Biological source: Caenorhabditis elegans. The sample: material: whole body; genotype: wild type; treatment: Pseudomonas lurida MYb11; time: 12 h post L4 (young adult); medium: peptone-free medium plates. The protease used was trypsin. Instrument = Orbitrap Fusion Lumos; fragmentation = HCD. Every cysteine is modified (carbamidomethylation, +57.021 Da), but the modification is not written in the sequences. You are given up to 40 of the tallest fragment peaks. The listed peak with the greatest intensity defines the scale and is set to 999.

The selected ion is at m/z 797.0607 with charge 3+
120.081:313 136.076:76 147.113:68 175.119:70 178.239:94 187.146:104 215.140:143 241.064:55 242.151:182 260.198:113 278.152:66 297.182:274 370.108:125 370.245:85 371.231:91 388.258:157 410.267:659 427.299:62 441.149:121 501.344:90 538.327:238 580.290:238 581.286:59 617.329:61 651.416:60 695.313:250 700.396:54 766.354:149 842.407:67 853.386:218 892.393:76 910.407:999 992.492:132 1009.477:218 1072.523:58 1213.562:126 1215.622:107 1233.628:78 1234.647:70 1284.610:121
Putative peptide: LTSLEGVEYLAGFVGSADFSGNR, 0.99
Mods: none
Precursor mass error: +0.2 ppm
Protein's organism: Caenorhabditis elegans
Precursor neutral mass: 2388.160 Da
Fragment matches: 175.12 [y1], 580.29 [y5], 695.31 [y6], 766.35 [y7], 853.39 [y8], 910.41 [y9], 1009.48 [y10], 1213.56 [y12], 1284.61 [y13], 215.14 [b2], 700.40 [b7], 992.49 [b9], 1233.63 [b12], 892.39 [y9-H2O], 1215.62 [b12-H2O], 187.15 [a2], 242.15 [internal LAG], 120.08 [imm. F], 136.08 [imm. Y]